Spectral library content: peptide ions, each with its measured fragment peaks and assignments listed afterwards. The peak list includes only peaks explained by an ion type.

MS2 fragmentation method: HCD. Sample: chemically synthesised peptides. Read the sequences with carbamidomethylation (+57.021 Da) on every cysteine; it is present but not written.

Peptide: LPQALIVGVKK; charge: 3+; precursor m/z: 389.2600
129.102 477 y1-H2O+
130.087 37 y1-NH3+
147.113 89 y1+
157.134 17 int AL-CO
172.108 15 int QA-CO
183.150 83 a2+
185.129 17 int AL
198.124 54 int PQ-CO
200.103 27 int QA
211.144 65 b2+
216.153 82 y4++
226.119 280 int PQ
228.171 43 int VK
257.198 48 y2-H2O+
265.687 266 y5++
275.208 223 y2+
285.192 38 int GVK
297.156 248 int PQA
298.213 29 int ALI
322.229 35 y6++
339.203 37 b3+
351.566 738 y10+++
374.277 67 y3+
378.771 20 y7++
382.246 88 a4+
384.261 28 int VGVK
393.212 19 b4-NH3+
410.240 673 b4+
413.289 28 y4-H2O+
414.289 58 y8++
431.298 999 y4+
469.810 209 y9-NH3++
478.317 74 y9++
495.330 172 a5+
506.299 53 b5-NH3+
518.337 26 y10-NH3++
523.325 683 b5+
526.846 731 y10++
530.367 586 y5+
608.415 51 a6+
619.383 14 b6-NH3+
622.392 18 int PQALIV
636.409 165 b6+
643.451 112 y6+
756.535 60 y7+
827.572 128 y8+
955.631 38 y9+
Match confidence: secure, 99%

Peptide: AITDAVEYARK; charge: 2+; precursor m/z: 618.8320
129.102 90 y1-H2O+
130.086 21 y1-NH3+
136.076 46 imm Y
143.118 25 int AV-CO
147.113 50 y1+
157.134 999 a2+
171.112 28 int AV
185.128 502 b2+
189.086 39 int TD-CO
215.139 29 int IT
217.082 167 int TD
268.166 21 b3-H2O+
286.177 95 b3+
288.119 237 int TDA
303.213 44 y2+
330.165 22 int ITD
374.251 84 y3+
387.186 37 int TDAV
401.202 95 b4+
418.734 104 y7++
444.244 43 a5+
454.230 43 b5-H2O+
472.239 108 b5+
476.249 74 y8++
517.767 61 y9-H2O++
526.772 478 y9++
537.314 271 y4+
571.308 20 b6+
574.308 25 y10-H2O++
583.315 69 y10++
609.827 118 precursor-H2O++
648.344 38 y5-H2O+
649.333 34 y5-NH3+
666.356 656 y5+
748.394 24 y6-NH3+
765.425 480 y6+
836.462 444 y7+
951.489 418 y8+
1034.528 51 y9-H2O+
1035.512 47 y9-NH3+
1052.536 919 y9+
Match confidence: secure, 99%

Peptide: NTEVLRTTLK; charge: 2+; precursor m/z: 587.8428
129.103 65 y1-H2O+
130.086 33 y1-NH3+
188.104 48 a2+
216.098 162 b2+
260.197 68 y2+
327.130 20 b3-H2O+
345.140 64 b3+
361.245 17 y3+
415.780 16 y7++
444.207 46 b4+
449.246 35 b8-H2O++
462.296 33 y4+
480.305 58 y8++
505.791 33 b9-H2O++
506.283 17 b9-NH3++
514.796 23 b9++
521.807 15 y9-H2O++
530.823 99 y9++
578.842 542 precursor-H2O++
579.335 999 precursor-NH3++
618.383 63 y5+
713.387 17 b6+
731.471 106 y6+
830.540 110 y7+
915.488 79 b8+
959.595 126 y8+
1028.578 182 b9+
Match confidence: secure, 99%

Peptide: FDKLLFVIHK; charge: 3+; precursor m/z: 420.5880
110.071 73 imm H
120.081 999 imm F
129.102 124 y1-H2O+
130.086 46 y1-NH3+
147.113 125 y1+
199.132 69 y3++
219.149 124 int FV-CO
235.107 85 a2+
244.130 57 b4-NH3++
247.145 70 int FV
248.666 228 y4++
251.150 172 int IH
263.102 104 b2+
266.161 100 y2-H2O+
284.172 306 y2+
309.186 118 b5++
322.200 485 y5++
350.218 69 int VIH
378.742 43 y6++
379.245 165 y3-H2O+
382.720 158 b6++
391.198 96 b3+
397.256 858 y3+
432.255 56 b7++
435.286 52 y7++
470.296 46 int DKLL
478.315 105 y4-H2O+
486.270 103 b4-H2O+
496.324 998 y4+
499.332 358 y8++
504.281 367 b4+
547.839 99 y9-H2O++
556.845 794 y9++
589.368 72 a5+
617.365 593 b5+
643.393 643 y5+
756.474 80 y6+
764.434 535 b6+
863.502 104 b7+
869.559 65 y7+
Match confidence: secure, 99%